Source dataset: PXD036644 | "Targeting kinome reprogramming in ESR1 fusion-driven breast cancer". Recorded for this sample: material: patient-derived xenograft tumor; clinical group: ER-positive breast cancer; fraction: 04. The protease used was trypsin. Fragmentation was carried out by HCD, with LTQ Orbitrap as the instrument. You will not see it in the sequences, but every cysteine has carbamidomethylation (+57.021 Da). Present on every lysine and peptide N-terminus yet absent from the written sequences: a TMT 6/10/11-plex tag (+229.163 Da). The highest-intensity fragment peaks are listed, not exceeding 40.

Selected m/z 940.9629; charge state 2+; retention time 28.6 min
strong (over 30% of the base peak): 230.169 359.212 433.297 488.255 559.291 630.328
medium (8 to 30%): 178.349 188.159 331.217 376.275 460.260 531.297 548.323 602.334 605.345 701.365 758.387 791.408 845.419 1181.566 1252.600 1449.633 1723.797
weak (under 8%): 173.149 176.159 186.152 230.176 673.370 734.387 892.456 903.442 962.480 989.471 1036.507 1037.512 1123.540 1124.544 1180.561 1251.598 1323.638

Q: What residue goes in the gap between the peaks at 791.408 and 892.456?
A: The gap amounts to 101.048; the matching residue is threonine (T) at residue mass 101.048.

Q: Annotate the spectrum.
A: 376.28 (y1 +K), 433.30 (y2 +G), 548.32 (y3 +D), 605.35 (y4 +G), 734.39 (y5 +E), 791.41 (y6 +G), 892.46 (y7 +T), 1036.51 (y9 +GS), 1123.54 (y10 +S), 1180.56 (y11 +G), 1251.60 (y12 +A), 359.21 (b1 +E), 488.26 (b2 +E), 559.29 (b3 +A), 630.33 (b4 +A), 701.37 (b5 +A), 758.39 (b6 +G), 845.42 (b7 +S), 989.47 (b9 +GS), 331.22 (a1), 460.26 (a2), 531.30 (a3), 602.33 (a4), 673.37 (a5), 230.17 (cleaved tag), 1124.54 (y10 iso1), 1252.60 (y12 iso1)

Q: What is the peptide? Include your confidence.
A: EEAAAGSGSTGEGDGK (secure)

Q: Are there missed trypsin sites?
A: No missed sites.